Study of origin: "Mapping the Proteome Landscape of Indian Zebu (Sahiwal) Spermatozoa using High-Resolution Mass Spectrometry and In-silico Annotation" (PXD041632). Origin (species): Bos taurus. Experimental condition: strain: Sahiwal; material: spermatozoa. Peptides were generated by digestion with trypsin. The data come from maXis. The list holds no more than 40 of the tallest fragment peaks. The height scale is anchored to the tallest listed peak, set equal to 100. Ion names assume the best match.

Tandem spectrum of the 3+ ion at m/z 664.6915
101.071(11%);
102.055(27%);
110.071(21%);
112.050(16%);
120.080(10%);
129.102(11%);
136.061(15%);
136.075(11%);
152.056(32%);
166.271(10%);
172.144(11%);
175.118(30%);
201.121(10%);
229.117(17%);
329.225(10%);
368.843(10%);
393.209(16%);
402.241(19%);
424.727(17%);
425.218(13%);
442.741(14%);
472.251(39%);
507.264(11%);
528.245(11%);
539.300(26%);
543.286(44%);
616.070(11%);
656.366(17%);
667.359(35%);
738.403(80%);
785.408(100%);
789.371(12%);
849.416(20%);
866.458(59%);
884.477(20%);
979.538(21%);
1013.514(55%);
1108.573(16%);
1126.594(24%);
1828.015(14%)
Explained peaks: 175.118 y1 +R, 402.241 y3 +NL, 539.300 y4 +H, 667.359 y5 +Q, 738.403 y6 +A, 866.458 y7 +Q, 979.538 y8 +L, 1108.573 y9 +E, 472.251 b4, 543.286 b5 +A, 656.366 b6 +L, 785.408 b7 +E, 393.209 b7++, 884.477 b8 +V, 442.741 b8++, 1013.514 b9 +E, 507.264 b9++, 1126.594 b10 +L, 849.416 y7-NH3, 425.218 y7-NH3++, 329.225 a3, 201.121 int TV, 229.117 int EV, 101.071 immonium Q, 102.055 immonium E, 110.071 immonium H
Rank 1: RTVN(deam)ALEVELQAQHNLR
Match confidence: strong, 95%
Share of listed intensity explained: 80%
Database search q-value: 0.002
Observed mass: 1991.053 Da
Order not fixed by the main ion series: R1-N4, N15-L16